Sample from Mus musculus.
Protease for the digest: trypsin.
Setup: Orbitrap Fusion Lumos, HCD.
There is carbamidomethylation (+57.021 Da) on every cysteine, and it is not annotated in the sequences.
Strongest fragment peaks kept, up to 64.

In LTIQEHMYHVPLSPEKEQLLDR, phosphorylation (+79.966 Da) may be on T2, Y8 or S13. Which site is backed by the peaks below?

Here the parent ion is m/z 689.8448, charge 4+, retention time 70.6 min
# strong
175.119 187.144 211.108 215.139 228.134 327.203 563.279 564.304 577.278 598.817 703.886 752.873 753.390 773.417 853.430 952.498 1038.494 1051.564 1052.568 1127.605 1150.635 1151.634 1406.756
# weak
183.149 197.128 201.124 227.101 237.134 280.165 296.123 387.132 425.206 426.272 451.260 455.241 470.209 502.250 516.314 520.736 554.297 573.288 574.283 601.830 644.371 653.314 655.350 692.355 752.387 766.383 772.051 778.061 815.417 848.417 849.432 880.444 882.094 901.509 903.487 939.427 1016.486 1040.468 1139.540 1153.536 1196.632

Looking at b9^2+ at 577.278, y12^2+ at 752.873 and b8 at 1016.486, the match is with S13, not with Y8. Looking at b2 at 215.139, y12^2+ at 752.873 and b7 at 853.430, the match is with S13, not with T2. The modification sits at S13, so the peptide is LTIQEHMYHVPLS[+79.9663]PEKEQLLDR.

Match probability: 99%
Marked peaks:
- 703.886: y12-H3PO4^2+
- 598.817: y10-H3PO4^2+
- 853.430: b7
- 187.144: a2
- 175.119: y1
- 752.873: y12^2+
- 773.417: y6
- 1127.605: y9
- 215.139: b2
- 1406.756: y12-H3PO4
- 577.278: b9^2+
- 564.304: y9^2+
- 644.371: y5
- 901.509: y7
- 1016.486: b8
- 516.314: y4
- 237.134: internal HV
- 502.250: y12^3+
- 451.260: y7^2+
- 1153.536: b9
- 197.128: b2-H2O
- 766.383: b13-H3PO4^2+
- 1196.632: y10-H3PO4
- 227.101: internal PE
- 655.350: y11-H3PO4^2+
- 903.487: y15-H3PO4^2+
Looks chimeric with: VQVVVTVLDYDK [z=2] - b2 228.134, b3 327.203, y3 425.206, b4 426.272, y5 653.314, y6 752.387, y8 952.498, y9 1051.564, y10 1150.635